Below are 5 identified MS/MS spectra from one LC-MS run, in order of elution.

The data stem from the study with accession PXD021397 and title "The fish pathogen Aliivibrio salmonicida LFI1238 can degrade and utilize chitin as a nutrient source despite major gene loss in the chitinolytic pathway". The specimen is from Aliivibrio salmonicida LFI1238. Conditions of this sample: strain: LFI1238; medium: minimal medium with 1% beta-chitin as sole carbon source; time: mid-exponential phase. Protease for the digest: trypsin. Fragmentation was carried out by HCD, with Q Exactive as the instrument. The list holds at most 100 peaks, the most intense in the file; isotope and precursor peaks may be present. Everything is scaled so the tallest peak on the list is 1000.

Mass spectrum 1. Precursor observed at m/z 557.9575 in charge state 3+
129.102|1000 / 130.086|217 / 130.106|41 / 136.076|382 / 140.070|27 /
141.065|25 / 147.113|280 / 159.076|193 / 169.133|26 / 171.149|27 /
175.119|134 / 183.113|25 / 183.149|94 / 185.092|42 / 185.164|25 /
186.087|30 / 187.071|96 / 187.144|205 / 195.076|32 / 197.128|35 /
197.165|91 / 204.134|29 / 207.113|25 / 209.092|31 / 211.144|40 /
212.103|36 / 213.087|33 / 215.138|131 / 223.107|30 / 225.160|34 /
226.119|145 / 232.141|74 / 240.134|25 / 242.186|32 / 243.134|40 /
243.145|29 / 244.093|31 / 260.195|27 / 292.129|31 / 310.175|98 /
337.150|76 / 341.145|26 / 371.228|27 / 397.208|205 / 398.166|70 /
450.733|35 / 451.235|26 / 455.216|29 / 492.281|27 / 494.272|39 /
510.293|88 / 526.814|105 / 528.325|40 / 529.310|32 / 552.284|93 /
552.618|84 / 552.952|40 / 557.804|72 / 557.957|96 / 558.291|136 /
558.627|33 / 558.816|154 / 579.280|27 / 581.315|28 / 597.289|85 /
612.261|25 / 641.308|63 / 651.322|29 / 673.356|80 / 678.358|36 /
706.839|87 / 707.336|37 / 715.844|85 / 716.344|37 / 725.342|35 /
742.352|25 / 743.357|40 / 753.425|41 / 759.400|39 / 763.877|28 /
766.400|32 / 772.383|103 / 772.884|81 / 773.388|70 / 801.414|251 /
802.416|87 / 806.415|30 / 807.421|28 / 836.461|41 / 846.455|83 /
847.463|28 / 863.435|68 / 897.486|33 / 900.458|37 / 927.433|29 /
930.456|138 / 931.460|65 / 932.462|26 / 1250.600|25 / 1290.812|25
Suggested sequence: KLEENKEGAYLSYK
P(correct): 99%
Competing matches: none
Mass error: -0.5 ppm
Protein match: DNA polymerase I (polA, B6EPK8)
Organism: Aliivibrio salmonicida
Assignments:
ion	m/z
y1-H2O	129.102
y1-NH3	130.086
y1-H2O M+1	130.106
immonium Y	136.076
y1	147.113
b2-NH3	225.160
b2	242.186
internal GAY	292.129
y2	310.175
b3	371.228
y3	397.208
y4-H2O	492.281
y4	510.293
precursor-NH3^3	552.284
precursor-NH3^3 M+1	552.618
precursor-NH3^3 M+2	552.952
precursor^3	557.957
precursor^3 M+1	558.291
precursor^3 M+2	558.627
b5-NH3	597.289
y11^2	651.322
y5	673.356
y12-H2O^2	706.839
y12-H2O^2 M+1	707.336
y12^2	715.844
y12^2 M+1	716.344
y13-NH3^2	763.877
y13^2	772.383
y13^2 M+1	772.884
y13^2 M+2	773.388
y7	801.414
y7 M+1	802.416
y8	930.456
y8 M+1	931.460
y8 M+2	932.462

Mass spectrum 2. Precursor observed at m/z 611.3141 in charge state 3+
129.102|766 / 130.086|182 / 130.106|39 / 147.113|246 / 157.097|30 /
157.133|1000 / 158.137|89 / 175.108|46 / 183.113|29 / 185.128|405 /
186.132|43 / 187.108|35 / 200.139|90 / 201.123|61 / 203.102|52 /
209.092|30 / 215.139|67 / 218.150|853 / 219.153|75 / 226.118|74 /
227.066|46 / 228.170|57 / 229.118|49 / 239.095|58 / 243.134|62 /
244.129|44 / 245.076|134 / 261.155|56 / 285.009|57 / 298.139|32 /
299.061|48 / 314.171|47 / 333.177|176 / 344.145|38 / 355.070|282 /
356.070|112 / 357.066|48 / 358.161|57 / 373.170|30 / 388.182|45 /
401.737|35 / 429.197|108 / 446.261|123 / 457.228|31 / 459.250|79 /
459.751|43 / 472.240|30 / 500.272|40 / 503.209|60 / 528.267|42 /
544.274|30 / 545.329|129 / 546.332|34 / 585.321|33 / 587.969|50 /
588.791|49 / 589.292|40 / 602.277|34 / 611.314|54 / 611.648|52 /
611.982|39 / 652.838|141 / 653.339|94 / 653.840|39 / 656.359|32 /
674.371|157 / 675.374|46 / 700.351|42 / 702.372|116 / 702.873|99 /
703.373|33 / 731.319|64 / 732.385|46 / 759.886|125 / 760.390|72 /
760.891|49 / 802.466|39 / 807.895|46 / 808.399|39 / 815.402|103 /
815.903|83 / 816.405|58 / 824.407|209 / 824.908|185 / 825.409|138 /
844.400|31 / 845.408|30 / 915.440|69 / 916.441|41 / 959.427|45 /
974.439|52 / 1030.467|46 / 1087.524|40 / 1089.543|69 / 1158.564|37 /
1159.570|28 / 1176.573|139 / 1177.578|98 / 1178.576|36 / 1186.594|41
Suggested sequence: ALEDVKSGDDKEVIDAK
P(correct): 99%
Competing matches: none
Mass error: -0.3 ppm
Protein match: Chaperone protein DnaK (dnaK, B6EKA1)
Organism: Aliivibrio salmonicida
Assignments:
ion	m/z
y1-H2O	129.102
y1-NH3	130.086
y1-H2O M+1	130.106
y1	147.113
a2	157.133
a2 M+1	158.137
b2	185.128
b2 M+1	186.132
y2-H2O	200.139
y2-NH3	201.123
internal LE-CO	215.139
y2	218.150
y2 M+1	219.153
internal ED-H2O	227.066
internal VK	228.170
internal EV	229.118
internal LE	243.134
internal DK	244.129
internal ED	245.076
b3	314.171
y3	333.177
internal EDV	344.145
internal LED	358.161
internal DKE	373.170
internal KSGD	388.182
y7^2	401.737
b4	429.197
y4	446.261
internal LEDV	457.228
y8^2	459.250
y8^2 M+1	459.751
internal EDVK	472.240
a5	500.272
b5	528.267
y5	545.329
y5 M+1	546.332
y11^2	588.791
y11^2 M+1	589.292
precursor^3	611.314
precursor^3 M+1	611.648
precursor^3 M+2	611.982
y12^2	652.838
y12^2 M+1	653.339
y12^2 M+2	653.840
b6	656.359
y6	674.371
y6 M+1	675.374
y13^2	702.372
y13^2 M+1	702.873
y13^2 M+2	703.373
y14^2	759.886
y14^2 M+1	760.390
y14^2 M+2	760.891
y7	802.466
b15^2	807.895
b15^2 M+1	808.399
y15-H2O^2	815.402
y15-H2O^2 M+1	815.903
y15-H2O^2 M+2	816.405
y15^2	824.407
y15^2 M+1	824.908
y15^2 M+2	825.409
b9	915.440
b9 M+1	916.441
b10	1030.467
y10	1089.543
b11	1158.564
b11 M+1	1159.570
y11	1176.573
y11 M+1	1177.578
y11 M+2	1178.576

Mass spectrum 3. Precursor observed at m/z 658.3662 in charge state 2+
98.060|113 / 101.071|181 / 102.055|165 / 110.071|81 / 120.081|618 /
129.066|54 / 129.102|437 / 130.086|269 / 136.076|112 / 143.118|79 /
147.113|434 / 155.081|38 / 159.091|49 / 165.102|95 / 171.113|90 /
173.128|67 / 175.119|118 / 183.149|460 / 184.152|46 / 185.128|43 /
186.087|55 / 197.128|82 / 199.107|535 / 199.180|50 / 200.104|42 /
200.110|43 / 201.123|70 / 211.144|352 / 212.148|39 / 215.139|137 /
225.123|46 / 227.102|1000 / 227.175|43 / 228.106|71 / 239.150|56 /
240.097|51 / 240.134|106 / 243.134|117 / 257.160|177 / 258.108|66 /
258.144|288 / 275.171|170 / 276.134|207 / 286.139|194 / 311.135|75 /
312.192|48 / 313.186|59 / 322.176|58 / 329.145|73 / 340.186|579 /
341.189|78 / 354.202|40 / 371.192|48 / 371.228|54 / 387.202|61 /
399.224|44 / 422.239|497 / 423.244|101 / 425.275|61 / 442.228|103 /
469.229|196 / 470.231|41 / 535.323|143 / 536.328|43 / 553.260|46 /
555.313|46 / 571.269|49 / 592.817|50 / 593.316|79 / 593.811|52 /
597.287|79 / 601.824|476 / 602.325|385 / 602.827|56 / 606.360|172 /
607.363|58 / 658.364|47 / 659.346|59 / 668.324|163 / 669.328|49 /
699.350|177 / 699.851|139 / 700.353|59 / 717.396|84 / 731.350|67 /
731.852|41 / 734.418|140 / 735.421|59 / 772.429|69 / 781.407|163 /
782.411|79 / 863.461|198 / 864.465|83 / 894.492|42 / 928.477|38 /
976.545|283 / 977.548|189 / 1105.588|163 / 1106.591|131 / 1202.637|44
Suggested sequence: LPELEQAIFQK
P(correct): 99%
Competing matches: none
Mass error: -0.4 ppm
Protein match: Glycine--tRNA ligase beta subunit (glyS, B6EGT3)
Organism: Aliivibrio salmonicida
Assignments:
ion	m/z
immonium Q	101.071
immonium E	102.055
immonium F	120.081
y1-H2O	129.102
y1-NH3	130.086
y1	147.113
a2	183.149
a2 M+1	184.152
internal AI	185.128
internal PE-CO	199.107
internal QA	200.104
internal PE-CO M+1	200.110
b2	211.144
b2 M+1	212.148
internal EL-CO	215.139
internal EL-H2O	225.123
internal PE	227.102
internal PE M+1	228.106
internal EQ-H2O	240.097
internal EL	243.134
y2-H2O	257.160
internal EQ	258.108
y2-NH3	258.144
y2	275.171
internal FQ	276.134
internal EQA-H2O	311.135
a3	312.192
internal QAI	313.186
b3-H2O	322.176
internal EQA	329.145
b3	340.186
b3 M+1	341.189
internal LEQ	371.192
y3	422.239
y3 M+1	423.244
internal LEQA	442.228
internal PELE	469.229
internal PELE M+1	470.231
y4	535.323
y4 M+1	536.328
y10-H2O^2	592.817
y10-NH3^2	593.316
internal PELEQ	597.287
y10^2	601.824
y10^2 M+1	602.325
y10^2 M+2	602.827
y5	606.360
y5 M+1	607.363
precursor^2	658.364
internal PELEQA	668.324
internal PELEQA M+1	669.328
y6-NH3	717.396
y6	734.418
y6 M+1	735.421
b7	781.407
b7 M+1	782.411
y7	863.461
y7 M+1	864.465
b8	894.492
y8	976.545
y8 M+1	977.548
y9	1105.588
y9 M+1	1106.591
y10	1202.637

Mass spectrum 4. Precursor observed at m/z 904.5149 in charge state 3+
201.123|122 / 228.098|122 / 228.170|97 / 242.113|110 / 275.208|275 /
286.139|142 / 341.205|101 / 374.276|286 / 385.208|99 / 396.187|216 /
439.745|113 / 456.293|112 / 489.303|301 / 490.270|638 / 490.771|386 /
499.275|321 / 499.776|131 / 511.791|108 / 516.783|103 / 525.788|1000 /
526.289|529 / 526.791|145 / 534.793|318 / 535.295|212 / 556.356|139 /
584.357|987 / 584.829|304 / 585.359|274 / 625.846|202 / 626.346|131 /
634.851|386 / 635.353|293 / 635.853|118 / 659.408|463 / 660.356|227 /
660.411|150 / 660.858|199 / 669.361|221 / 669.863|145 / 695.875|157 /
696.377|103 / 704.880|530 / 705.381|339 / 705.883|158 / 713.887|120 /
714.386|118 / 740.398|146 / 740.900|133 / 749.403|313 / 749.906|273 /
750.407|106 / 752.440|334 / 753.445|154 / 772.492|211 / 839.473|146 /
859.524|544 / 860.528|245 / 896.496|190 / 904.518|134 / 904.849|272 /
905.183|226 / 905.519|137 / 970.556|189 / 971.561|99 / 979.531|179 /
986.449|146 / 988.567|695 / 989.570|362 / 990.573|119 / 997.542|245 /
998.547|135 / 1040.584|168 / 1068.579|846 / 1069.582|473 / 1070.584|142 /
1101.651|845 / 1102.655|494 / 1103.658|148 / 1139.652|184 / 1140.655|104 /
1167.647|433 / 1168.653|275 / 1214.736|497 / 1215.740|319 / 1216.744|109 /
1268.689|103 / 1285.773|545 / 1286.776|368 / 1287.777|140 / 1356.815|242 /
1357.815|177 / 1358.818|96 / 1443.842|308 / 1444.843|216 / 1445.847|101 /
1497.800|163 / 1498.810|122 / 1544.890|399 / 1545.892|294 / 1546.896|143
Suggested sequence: RVSLGAPASGTAVTSAALLESLGIDVKK
P(correct): 99%
Competing matches: none
Mass error: -0.0 ppm
Protein match: Immunogenic protein (VSAL_I1229, B6EJP9)
Organism: Aliivibrio salmonicida
Assignments:
ion	m/z
internal SL	201.123
internal VK	228.170
y2	275.208
internal GID	286.139
b7^2	341.205
y3	374.276
internal GIDV	385.208
b10-H2O^2	439.745
b4	456.293
y4	489.303
b11-H2O^2	490.270
b11-H2O^2 M+1	490.771
b11^2	499.275
b11^2 M+1	499.776
b12-H2O^2	525.788
b12-H2O^2 M+1	526.289
b12-H2O^2 M+2	526.791
b12^2	534.793
b12^2 M+1	535.295
a6	556.356
b6	584.357
b6 M+1	585.359
b14-H2O^2	625.846
b14-H2O^2 M+1	626.346
b14^2	634.851
b14^2 M+1	635.353
b14^2 M+2	635.853
y6	659.408
y6 M+1	660.411
b15-H2O^2	669.361
b15-H2O^2 M+1	669.863
b16-H2O^2	704.880
b16-H2O^2 M+1	705.381
b16-H2O^2 M+2	705.883
b16^2	713.887
b16^2 M+1	714.386
b17-H2O^2	740.398
b17-H2O^2 M+1	740.900
b17^2	749.403
b17^2 M+1	749.906
b17^2 M+2	750.407
b8	752.440
b8 M+1	753.445
y7	772.492
b9	839.473
y8	859.524
y8 M+1	860.528
b10	896.496
precursor^3	904.518
precursor^3 M+1	904.849
precursor^3 M+2	905.183
precursor^3 M+3	905.519
y9-H2O	970.556
y9-H2O M+1	971.561
b11-H2O	979.531
y9	988.567
y9 M+1	989.570
y9 M+2	990.573
b11	997.542
b11 M+1	998.547
a12	1040.584
b12	1068.579
b12 M+1	1069.582
b12 M+2	1070.584
y10	1101.651
y10 M+1	1102.655
y10 M+2	1103.658
a13	1139.652
a13 M+1	1140.655
b13	1167.647
b13 M+1	1168.653
y11	1214.736
y11 M+1	1215.740
y11 M+2	1216.744
b14	1268.689
y12	1285.773
y12 M+1	1286.776
y12 M+2	1287.777
y13	1356.815
y13 M+1	1357.815
y13 M+2	1358.818
y14	1443.842
y14 M+1	1444.843
y14 M+2	1445.847
b17	1497.800
b17 M+1	1498.810
y15	1544.890
y15 M+1	1545.892
y15 M+2	1546.896

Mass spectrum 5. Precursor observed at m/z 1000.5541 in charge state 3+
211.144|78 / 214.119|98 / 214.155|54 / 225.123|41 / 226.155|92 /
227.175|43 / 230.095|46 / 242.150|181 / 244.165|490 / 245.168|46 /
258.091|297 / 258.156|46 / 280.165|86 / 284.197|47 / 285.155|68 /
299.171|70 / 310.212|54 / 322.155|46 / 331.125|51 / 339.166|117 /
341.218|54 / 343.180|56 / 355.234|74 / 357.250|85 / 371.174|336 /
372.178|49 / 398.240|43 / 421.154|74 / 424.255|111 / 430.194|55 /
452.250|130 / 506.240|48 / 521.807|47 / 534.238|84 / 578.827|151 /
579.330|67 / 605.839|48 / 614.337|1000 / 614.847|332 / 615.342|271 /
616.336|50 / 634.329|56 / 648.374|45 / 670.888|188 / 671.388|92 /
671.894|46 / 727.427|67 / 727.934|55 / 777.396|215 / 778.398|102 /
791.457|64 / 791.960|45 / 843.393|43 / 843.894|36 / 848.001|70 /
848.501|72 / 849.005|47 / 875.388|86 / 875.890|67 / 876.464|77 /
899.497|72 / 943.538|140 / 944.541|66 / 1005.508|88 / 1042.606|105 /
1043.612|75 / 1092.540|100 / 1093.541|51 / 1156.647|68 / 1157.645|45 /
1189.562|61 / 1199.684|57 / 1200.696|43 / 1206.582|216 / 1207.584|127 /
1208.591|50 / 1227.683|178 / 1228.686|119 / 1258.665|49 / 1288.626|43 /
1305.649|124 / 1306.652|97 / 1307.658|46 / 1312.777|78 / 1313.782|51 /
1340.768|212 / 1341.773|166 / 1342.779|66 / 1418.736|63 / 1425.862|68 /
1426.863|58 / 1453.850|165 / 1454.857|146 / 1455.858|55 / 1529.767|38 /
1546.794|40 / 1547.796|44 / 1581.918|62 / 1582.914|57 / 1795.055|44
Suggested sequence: GYSGIRPLVVNALIQLVNSEVYPC(cam)IPK
P(correct): 99%
Competing matches: none
Mass error: +3.0 ppm
Protein match: Histidine ammonia-lyase (hutH, B6ERX8)
Organism: Aliivibrio salmonicida
Assignments:
ion	m/z
internal PL	211.144
internal VN	214.119
internal IQ-CO	214.155
y2-H2O	226.155
internal LI	227.175
internal PC(cam)-CO	230.095
internal IQ	242.150
y2	244.165
y2 M+1	245.168
internal PC(cam)	258.091
internal VNA	285.155
internal NAL	299.171
internal PLV	310.212
internal NSE	331.125
internal QLV	341.218
internal LIQ	355.234
y3	357.250
internal PC(cam)I	371.174
internal PC(cam)I M+1	372.178
internal VNAL	398.240
internal YPC(cam)	421.154
internal VNSE	430.194
b10^2	521.807
internal YPC(cam)I	534.238
b11^2	578.827
b11^2 M+1	579.330
b12-NH3^2	605.839
y5	614.337
y5 M+1	615.342
b6	634.329
b13^2	670.888
b13^2 M+1	671.388
b13^2 M+2	671.894
b14^2	727.427
b14^2 M+1	727.934
y6	777.396
y6 M+1	778.398
b15^2	791.457
b15^2 M+1	791.960
b16^2	848.001
b16^2 M+1	848.501
b16^2 M+2	849.005
y7	876.464
b9	943.538
b9 M+1	944.541
y8	1005.508
b10	1042.606
b10 M+1	1043.612
y9	1092.540
y9 M+1	1093.541
b11	1156.647
b11 M+1	1157.645
y10-NH3	1189.562
a12	1199.684
a12 M+1	1200.696
y10	1206.582
y10 M+1	1207.584
y10 M+2	1208.591
b12	1227.683
b12 M+1	1228.686
y11-NH3	1288.626
y11	1305.649
y11 M+1	1306.652
y11 M+2	1307.658
a13	1312.777
a13 M+1	1313.782
b13	1340.768
b13 M+1	1341.773
b13 M+2	1342.779
y12	1418.736
a14	1425.862
a14 M+1	1426.863
b14	1453.850
b14 M+1	1454.857
b14 M+2	1455.858
y13-NH3	1529.767
y13	1546.794
y13 M+1	1547.796
b15	1581.918
b15 M+1	1582.914